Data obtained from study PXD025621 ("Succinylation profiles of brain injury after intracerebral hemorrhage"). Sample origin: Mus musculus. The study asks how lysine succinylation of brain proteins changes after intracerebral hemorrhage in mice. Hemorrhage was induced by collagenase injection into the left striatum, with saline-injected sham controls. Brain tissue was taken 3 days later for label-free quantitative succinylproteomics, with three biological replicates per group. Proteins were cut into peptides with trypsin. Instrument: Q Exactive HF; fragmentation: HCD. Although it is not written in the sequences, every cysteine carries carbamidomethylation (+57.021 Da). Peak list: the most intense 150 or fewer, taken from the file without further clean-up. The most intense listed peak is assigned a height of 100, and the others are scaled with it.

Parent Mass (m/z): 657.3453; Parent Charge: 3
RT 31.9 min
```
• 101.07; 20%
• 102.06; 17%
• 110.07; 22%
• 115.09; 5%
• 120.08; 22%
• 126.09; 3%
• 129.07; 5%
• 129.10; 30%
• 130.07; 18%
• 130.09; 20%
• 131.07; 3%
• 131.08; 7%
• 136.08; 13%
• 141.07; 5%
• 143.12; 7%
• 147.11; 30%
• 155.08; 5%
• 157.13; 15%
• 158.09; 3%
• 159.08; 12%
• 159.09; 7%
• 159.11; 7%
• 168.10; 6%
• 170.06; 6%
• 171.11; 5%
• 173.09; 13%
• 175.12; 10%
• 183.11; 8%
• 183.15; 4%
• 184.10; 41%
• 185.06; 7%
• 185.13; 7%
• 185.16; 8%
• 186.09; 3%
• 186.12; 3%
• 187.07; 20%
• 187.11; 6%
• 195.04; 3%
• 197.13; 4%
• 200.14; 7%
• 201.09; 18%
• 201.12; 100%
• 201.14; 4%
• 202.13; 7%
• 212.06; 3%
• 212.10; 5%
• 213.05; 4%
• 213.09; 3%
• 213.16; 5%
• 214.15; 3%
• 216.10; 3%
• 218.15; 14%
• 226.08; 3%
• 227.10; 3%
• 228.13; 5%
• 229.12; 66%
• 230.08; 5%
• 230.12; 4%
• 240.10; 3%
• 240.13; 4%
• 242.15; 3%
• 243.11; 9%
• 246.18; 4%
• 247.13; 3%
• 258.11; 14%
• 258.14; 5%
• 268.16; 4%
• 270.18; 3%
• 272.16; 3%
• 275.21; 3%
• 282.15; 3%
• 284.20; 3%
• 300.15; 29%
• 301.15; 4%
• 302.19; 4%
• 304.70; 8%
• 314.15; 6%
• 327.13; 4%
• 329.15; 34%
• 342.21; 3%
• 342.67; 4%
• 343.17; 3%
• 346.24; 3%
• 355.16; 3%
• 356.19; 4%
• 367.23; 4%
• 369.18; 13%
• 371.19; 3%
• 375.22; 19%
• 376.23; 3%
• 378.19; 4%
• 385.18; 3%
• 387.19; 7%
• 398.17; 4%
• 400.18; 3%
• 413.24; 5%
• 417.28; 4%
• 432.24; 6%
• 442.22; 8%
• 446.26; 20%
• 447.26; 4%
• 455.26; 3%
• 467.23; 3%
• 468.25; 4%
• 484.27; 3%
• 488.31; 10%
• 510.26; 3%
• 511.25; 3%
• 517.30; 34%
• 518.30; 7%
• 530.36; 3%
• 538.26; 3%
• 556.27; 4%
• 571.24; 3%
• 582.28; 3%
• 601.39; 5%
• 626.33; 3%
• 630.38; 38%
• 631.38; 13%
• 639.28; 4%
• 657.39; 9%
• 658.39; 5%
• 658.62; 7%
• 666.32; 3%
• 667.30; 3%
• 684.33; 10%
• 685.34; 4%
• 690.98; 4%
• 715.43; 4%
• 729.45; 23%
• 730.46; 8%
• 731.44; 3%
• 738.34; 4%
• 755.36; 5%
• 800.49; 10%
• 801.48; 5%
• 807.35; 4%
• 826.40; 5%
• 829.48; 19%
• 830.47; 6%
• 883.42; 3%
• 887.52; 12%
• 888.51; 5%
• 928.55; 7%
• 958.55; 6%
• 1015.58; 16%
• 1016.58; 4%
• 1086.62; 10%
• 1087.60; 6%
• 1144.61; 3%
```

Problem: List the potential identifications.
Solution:
1. AEQINQAAGEASAVLAK[+100.0160]AK (99%)

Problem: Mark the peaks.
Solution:
  147.11 y1
  218.15 y2
  446.26 y3
  517.30 y4
  630.38 y5
  729.45 y6
  800.49 y7
  887.52 y8
  958.55 y9
  1087.60 y10
  1144.61 y11
  201.09 b2
  329.15 b3
  442.22 b4
  556.27 b5
  684.33 b6
  755.36 b7
  826.40 b8
  883.42 b9
  129.10 y1-H2O
  130.09 y1-NH3
  200.14 y2-H2O
  201.12 y2-NH3
  538.26 b5-H2O
  666.32 b6-H2O
  667.30 b6-NH3
  738.34 b7-NH3
  173.09 a2
  301.15 a3
  240.10 internal-AGE-H2O
  240.13 internal-SAV-H2O
  258.11 internal-AGE
  258.14 internal-SAV
  284.20 internal-AVL
  314.15 internal-NQA
  356.19 internal-QIN
  371.19 internal-EQI
  385.18 internal-NQAA
  413.24 internal-LAK[+100.0160]
  484.27 internal-LAK[+100.0160]A
  101.07 imm(Q)
  102.06 imm(E)
  202.13 y2-NH3 iso1
  447.26 y3 iso1
  518.30 y4 iso1
  631.38 y5 iso1
  685.34 b6 iso1
  730.46 y6 iso1
  888.51 y8 iso1

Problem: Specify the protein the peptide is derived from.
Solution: Stomatin-like protein 2, mitochondrial (Stoml2, Q99JB2), residues 234 to 252.

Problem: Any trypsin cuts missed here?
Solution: It has none.